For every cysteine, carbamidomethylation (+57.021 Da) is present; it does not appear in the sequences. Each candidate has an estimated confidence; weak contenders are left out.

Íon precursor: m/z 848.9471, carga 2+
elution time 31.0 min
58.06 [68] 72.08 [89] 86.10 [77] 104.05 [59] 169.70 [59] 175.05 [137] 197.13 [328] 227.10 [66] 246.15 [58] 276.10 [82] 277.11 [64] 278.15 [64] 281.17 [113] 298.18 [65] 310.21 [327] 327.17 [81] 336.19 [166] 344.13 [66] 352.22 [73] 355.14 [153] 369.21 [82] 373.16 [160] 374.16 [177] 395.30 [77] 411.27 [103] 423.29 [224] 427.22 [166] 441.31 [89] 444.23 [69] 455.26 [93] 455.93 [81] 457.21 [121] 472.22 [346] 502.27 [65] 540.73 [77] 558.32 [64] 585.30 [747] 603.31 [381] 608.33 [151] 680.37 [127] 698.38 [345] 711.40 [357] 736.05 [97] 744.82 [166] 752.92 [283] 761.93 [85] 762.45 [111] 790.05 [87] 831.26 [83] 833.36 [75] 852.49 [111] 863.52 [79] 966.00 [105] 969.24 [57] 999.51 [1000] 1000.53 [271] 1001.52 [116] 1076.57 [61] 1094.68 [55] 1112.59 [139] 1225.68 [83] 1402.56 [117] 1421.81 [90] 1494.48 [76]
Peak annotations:
278.15 y2
603.31 y5
999.51 y9
1112.59 y10
1225.68 y11
1421.81 y13
711.40 y13^2
761.93 y14^2
175.05 b1
276.10 b2
373.16 b3
472.22 b4
585.30 b5
698.38 b6
752.92 y14-H2O^2
355.14 b3-H2O
680.37 b6-H2O
1076.57 b10-H2O
197.13 PV internal
227.10 PE internal
310.21 PVL internal
423.29 PVLL internal
457.21 PDIM internal
72.08 imm. V
86.10 imm. L/I
104.05 imm. M
ID: (+43.01)-MTPVLLPEAVPDIMK - good, 85%
Modifications: carbamylation on the N-terminus | Elemental formula: C76H129N17O22S2 | Mass error: -8.4 ppm | Bond coverage: 8 of 14 | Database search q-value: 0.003

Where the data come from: Proteins were proteolysed with trypsin. The fragments were produced by CID.